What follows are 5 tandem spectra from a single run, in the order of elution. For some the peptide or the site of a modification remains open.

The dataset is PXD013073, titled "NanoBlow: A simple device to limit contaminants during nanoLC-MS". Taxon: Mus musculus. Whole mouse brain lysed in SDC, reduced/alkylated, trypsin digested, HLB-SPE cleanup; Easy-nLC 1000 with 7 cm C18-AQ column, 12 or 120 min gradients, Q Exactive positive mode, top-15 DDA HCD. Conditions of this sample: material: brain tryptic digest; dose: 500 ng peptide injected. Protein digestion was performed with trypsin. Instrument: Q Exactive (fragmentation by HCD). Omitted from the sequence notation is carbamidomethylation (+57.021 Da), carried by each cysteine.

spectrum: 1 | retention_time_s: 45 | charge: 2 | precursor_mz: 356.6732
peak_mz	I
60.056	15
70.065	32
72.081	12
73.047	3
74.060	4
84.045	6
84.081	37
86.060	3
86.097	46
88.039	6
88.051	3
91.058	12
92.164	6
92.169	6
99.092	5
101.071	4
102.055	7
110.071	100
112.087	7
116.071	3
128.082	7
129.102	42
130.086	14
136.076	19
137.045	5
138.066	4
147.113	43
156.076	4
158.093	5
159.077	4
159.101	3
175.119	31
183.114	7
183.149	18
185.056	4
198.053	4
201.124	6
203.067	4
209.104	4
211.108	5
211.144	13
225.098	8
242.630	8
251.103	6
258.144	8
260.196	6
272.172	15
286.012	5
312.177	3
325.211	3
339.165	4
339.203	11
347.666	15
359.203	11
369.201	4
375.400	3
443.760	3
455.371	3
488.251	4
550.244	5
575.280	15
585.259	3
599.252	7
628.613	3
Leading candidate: no confident match

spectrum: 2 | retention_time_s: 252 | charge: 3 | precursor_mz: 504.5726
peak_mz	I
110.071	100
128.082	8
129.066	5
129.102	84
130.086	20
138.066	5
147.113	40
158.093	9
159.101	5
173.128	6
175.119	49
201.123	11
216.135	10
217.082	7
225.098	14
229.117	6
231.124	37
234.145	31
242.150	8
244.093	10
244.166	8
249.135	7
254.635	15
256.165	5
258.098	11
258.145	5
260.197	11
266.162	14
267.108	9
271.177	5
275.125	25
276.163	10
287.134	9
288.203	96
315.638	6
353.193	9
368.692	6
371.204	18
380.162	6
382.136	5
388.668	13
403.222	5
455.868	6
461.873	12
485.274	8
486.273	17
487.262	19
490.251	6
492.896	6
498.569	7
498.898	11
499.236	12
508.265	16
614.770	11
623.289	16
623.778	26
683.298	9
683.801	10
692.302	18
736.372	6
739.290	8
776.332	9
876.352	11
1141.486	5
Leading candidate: KHHEDEIDHHSK, 99%
Interpreted peaks: 147.113: y1; 234.145: y2; 371.204: y3; 508.265: y4; 254.635: y4^2+; 623.289: y5; 736.372: y6; 368.692: y6^2+; 623.778: y10^2+; 692.302: y11^2+; 461.873: y11^3+; 266.162: b2; 403.222: b3; 776.332: b6; 388.668: b6^2+; 1141.486: b9; 683.298: b11^2+; 129.102: y1-18; 130.086: y1-17; 216.135: y2-18; 353.193: y3-18; 490.251: y4-18; 614.770: y10-18^2+; 683.801: y11-17^2+; 249.135: b2-17; 315.638: b5-17^2+; 380.162: b6-17^2+; 498.569: precursor-18^3+; 498.898: precursor-17^3+; 201.123: internal-ID-28; 225.098: internal-HS; 229.117: internal-ID; 267.108: internal-HE; 275.125: internal-HH; 382.136: internal-HED; 110.071: immonium H; 499.236: precursor-17^3+ 13C

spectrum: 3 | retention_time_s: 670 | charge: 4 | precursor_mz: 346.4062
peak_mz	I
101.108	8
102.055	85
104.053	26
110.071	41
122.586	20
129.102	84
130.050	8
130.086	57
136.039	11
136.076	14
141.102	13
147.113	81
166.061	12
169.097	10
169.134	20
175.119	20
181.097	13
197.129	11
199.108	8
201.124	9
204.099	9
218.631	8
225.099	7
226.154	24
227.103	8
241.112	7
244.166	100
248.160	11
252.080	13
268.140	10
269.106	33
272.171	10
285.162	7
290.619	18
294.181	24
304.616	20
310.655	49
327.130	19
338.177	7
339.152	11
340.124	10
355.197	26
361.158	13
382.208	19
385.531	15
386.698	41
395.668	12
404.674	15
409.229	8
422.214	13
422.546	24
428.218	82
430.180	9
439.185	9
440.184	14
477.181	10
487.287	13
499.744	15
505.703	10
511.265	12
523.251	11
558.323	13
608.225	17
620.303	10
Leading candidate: MHDSHLSSDEPK, 99%
Interpreted peaks: 147.113: y1; 244.166: y2; 122.586: y2^2+; 269.106: b2; 608.225: b5; 304.616: b5^2+; 361.158: b6^2+; 404.674: b7^2+; 505.703: b9^2+; 129.102: y1-18; 130.086: y1-17; 226.154: y2-18; 355.197: y3-18; 395.668: b7-18^2+; 439.185: b8-18^2+; 340.124: internal-HDS; 477.181: internal-HDSH; 101.108: immonium K; 102.055: immonium E; 104.053: immonium M; 110.071: immonium H

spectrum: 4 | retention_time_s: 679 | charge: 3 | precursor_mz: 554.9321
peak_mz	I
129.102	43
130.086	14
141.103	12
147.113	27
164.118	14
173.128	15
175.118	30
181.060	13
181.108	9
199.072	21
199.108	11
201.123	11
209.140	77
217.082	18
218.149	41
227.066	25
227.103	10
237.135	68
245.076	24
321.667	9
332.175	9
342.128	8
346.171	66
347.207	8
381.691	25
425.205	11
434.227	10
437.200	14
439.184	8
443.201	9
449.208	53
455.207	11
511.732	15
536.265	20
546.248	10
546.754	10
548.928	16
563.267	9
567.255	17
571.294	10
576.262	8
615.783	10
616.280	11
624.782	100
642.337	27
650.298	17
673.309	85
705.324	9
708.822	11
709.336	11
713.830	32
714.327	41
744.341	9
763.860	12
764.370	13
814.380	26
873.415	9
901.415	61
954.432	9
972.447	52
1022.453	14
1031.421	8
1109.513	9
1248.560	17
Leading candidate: HVMSVHASGDASHTAR, 99%
Interpreted peaks: 175.118: y1; 347.207: y3; 571.294: y5; 642.337: y6; 321.667: y6^2+; 814.380: y8; 901.415: y9; 972.447: y10; 1109.513: y11; 713.830: y14^2+; 237.135: b2; 455.207: b4; 346.171: b6^2+; 381.691: b7^2+; 425.205: b8^2+; 546.754: b11^2+; 954.432: y10-18; 546.248: y11-18^2+; 705.324: y14-17^2+; 437.200: b4-18; 536.265: b5-18; 209.140: a2; 548.928: precursor-18^3+; 714.327: y14^2+ 13C

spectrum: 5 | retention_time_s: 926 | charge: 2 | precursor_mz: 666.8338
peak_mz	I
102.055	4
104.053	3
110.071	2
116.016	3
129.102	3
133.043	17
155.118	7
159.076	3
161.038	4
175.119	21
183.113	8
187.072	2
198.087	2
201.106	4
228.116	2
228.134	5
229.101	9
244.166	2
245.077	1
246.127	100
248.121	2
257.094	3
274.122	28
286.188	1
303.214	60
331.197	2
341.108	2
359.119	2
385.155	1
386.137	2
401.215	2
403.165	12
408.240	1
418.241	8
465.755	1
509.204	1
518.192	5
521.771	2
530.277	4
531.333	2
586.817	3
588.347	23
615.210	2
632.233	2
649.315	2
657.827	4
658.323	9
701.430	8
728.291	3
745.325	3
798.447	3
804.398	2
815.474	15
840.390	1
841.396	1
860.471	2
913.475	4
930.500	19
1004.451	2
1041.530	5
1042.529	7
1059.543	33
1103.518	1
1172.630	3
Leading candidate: CLEDNLGIDKR, 99%
Interpreted peaks: 175.119: y1; 303.214: y2; 418.241: y3; 588.347: y5; 701.430: y6; 815.474: y7; 408.240: y7^2+; 930.500: y8; 465.755: y8^2+; 1059.543: y9; 530.277: y9^2+; 1172.630: y10; 586.817: y10^2+; 274.122: b2; 403.165: b3; 518.192: b4; 632.233: b5; 745.325: b6; 286.188: y2-17; 401.215: y3-17; 798.447: y7-17; 913.475: y8-17; 1041.530: y9-18; 385.155: b3-18; 615.210: b5-17; 728.291: b6-17; 133.043: a1; 246.127: a2; 657.827: precursor-18^2+; 658.323: precursor-17^2+; 228.134: internal-NL; 245.077: internal-ED; 341.108: internal-EDN-18; 359.119: internal-EDN; 102.055: immonium E